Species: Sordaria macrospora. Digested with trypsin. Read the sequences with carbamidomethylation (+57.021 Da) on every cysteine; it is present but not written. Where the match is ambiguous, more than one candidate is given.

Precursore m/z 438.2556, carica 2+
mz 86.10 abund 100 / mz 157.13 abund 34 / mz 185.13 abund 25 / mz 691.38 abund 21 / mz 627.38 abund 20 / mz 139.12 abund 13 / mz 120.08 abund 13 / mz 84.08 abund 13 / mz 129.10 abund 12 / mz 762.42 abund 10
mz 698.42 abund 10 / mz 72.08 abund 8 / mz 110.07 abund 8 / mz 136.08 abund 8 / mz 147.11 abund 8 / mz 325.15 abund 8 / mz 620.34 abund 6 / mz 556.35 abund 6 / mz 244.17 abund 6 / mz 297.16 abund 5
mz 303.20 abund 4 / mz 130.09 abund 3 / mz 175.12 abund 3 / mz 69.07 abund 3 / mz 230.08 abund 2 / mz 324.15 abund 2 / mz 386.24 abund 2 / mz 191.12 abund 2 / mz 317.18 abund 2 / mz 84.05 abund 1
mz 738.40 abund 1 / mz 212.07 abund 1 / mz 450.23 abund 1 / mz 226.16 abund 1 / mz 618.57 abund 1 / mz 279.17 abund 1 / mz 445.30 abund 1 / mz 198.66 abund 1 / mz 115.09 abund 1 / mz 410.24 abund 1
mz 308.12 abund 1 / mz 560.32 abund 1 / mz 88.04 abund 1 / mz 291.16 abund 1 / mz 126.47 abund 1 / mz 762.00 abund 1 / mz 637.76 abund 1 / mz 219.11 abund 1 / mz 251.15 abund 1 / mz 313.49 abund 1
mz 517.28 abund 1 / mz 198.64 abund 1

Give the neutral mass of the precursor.
Using (m/z − 1.00728) × 2, the mass is 874.497 Da.

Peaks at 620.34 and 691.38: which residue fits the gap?
The spacing comes out at 71.04. That corresponds to alanine (A), residue mass 71.04.

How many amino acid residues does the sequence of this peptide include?
Number of residues: 9.

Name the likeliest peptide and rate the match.
IAAGLM[Oxidation]GVK
Confidence in the match: confident
Runners-up: -

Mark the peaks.
72.08 -> imm V, 84.08 -> imm K-NH3, 86.10 -> imm L/I, 129.10 -> y_1-H2O, 130.09 -> y_1-NH3, 147.11 -> y_1, 157.13 -> a_2, 185.13 -> b_2, 303.20 -> y_3, 386.24 -> y_4-CH4SO, 450.23 -> y_4, 556.35 -> y_6-CH4SO, 620.34 -> y_6, 627.38 -> y_7-CH4SO, 691.38 -> y_7, 698.42 -> y_8-CH4SO, 762.42 -> y_8

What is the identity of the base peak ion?
Assignment for m/z 86.10: imm L/I, i.e. the immonium ion of leucine or isoleucine.